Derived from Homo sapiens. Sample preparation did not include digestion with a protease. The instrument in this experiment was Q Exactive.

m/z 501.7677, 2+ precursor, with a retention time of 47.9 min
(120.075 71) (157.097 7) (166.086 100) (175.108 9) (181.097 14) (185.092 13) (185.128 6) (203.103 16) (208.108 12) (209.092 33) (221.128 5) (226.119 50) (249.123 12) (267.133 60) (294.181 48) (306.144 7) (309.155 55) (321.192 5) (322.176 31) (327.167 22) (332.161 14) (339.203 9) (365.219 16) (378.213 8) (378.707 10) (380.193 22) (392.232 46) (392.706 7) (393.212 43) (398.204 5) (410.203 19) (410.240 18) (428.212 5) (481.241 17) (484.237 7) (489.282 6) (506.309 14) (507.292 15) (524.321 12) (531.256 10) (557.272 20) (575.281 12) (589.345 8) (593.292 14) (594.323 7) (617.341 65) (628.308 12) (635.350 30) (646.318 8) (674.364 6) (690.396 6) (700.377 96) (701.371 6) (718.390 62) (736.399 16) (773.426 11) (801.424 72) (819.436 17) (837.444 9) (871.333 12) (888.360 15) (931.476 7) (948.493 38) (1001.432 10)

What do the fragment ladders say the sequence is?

Converting the precursor at m/z 501.7677 (2+) to neutral mass gives 1001.521 Da.

y series, reading in from the C-terminus, initial value water plus a proton (19.018):
y1 166.086: +147.068 = F
y2 267.133: +101.047 = T
y? 593.292: +326.159 = residues left unassigned
From the end of the y ladder to the whole peptide (MH+): 409.24 = residues left unassigned

b series, reading in from the N-terminus, initial value a proton (1.007):
b2 226.119: +225.112 = a gap, perhaps P + Q
b3 339.203: +113.084 = L/I
b4 410.240: +71.037 = A
b5 507.292: +97.052 = P
b6 635.350: +128.058 = Q
b7 736.399: +101.049 = T
b8 837.444: +101.045 = T
Interval from the last b ion to the full peptide (MH+ less H2O): 147.07 = F

Result: <gap 225.112>LAPQTTF, incomplete where a mass is shown. Mass does not tell L from I, so L stands for either.

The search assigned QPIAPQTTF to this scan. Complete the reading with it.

The gap of 225.112 is QP, calculated 225.111.
Peptide mass: 1001.518 Da (calculated).

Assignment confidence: firm
Peak labels: y1 at 166.086, y2 at 267.133, y5 at 593.292, b2 at 226.119, b3 at 339.203, b4 at 410.240, b5 at 507.292, b6 at 635.350, b7 at 736.399, b8 at 837.444, y2-H2O at 249.123, y5-H2O at 575.281, y6-H2O at 646.318, b2-H2O at 208.108, b2-NH3 at 209.092, b3-H2O at 321.192, b3-NH3 at 322.176, b4-H2O at 392.232, b4-NH3 at 393.212, b5-H2O at 489.282, b6-H2O at 617.341, b7-H2O at 718.390, b8-H2O at 819.436, TT-CO internal at 175.108, TT-H2O internal at 185.092, IA internal at 185.128, TT internal at 203.103, PQT-H2O internal at 309.155, PQT internal at 327.167, APQT internal at 398.204, PQTT internal at 428.212